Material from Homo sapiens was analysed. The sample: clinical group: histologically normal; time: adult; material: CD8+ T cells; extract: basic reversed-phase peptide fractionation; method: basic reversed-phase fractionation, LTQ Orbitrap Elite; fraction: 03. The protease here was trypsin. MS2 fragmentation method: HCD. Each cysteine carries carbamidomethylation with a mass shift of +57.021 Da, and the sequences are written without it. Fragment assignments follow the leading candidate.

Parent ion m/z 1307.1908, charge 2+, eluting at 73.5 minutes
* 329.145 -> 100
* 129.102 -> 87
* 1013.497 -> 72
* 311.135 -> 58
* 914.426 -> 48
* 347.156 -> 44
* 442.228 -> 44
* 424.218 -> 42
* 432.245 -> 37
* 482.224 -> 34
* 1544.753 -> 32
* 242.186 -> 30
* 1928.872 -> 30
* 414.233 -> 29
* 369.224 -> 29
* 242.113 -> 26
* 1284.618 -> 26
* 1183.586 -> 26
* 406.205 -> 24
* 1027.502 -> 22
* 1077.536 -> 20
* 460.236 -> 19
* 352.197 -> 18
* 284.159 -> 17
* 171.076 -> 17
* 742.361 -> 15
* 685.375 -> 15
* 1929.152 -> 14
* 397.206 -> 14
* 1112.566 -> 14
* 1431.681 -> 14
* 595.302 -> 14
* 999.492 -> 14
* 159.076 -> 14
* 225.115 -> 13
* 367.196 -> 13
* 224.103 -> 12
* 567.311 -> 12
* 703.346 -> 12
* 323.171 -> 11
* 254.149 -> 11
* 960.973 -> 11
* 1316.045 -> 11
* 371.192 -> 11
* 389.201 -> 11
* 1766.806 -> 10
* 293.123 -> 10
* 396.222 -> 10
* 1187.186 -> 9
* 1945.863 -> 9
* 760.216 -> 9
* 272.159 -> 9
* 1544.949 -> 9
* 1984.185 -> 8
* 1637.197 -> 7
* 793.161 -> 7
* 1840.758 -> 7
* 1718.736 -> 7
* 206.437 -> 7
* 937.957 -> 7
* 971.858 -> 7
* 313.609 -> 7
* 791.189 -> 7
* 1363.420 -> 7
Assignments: y3 at 369.224, y6 at 703.346, b2 at 159.076, b4 at 347.156, b5 at 460.236, b7 at 685.375, y3-NH3 at 352.197, b3-H2O at 242.113, b4-H2O at 329.145, b5-H2O at 442.228, a5 at 432.245, int(PPTA) at 367.196, int(STSL) at 389.201, int(PPTAD) at 482.224, int(PPTADL) at 595.302
Top hit: ASTSLKPPTADLFTGVLPNGYNPPR (probable, 90%)
Precursor error: +2.8 ppm; Share of listed intensity explained: 32%; From protein: Lysosomal alpha-mannosidase (MAN2B1, O00754); Protein's organism: Homo sapiens; Order taken from the database: A1-S2, T3-S4, K6-P7, P8-N19, G20-N22, P23-R25